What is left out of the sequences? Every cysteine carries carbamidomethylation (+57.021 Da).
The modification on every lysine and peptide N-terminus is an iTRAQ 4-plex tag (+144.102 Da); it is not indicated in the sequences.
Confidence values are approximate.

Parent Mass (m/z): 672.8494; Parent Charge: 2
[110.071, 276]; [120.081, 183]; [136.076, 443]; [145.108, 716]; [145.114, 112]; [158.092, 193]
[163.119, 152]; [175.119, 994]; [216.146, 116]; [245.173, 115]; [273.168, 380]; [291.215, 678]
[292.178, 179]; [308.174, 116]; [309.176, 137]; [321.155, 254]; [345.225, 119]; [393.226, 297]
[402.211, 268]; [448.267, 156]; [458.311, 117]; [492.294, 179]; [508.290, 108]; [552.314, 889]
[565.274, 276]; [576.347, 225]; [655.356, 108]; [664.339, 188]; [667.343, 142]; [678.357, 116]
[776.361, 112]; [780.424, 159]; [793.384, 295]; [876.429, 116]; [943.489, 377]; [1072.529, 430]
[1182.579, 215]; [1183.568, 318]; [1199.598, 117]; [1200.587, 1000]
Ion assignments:
ion	m/z
Imm-Y	136.076
intact tag	145.108
y1-NH3	158.092
y1	175.119
a1	245.173
b1	273.168
y2-NH3	321.155
b2	402.211
y4	552.314
b3	565.274
p-NH3++	664.339
y5	667.343
b4	678.357
b5-NH3	776.361
y6	780.424
b5	793.384
b6-H2O	876.429
y7	943.489
y8	1072.529
Candidate: QEYLDTLYR
Reliability: 0.99
Monoisotopic mass: 1343.6843 Da | Mass error: -0.1 ppm | Share of listed intensity explained: 57% | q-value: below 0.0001 | Organism: Mus musculus | Observed mass: 1343.684 Da

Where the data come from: Organism: Mus musculus. Experimental condition: material: sperm; itraq mix: Cmtm4 knockout and wild type. Enzymatic digestion was performed using trypsin. Instrument | Q Exactive.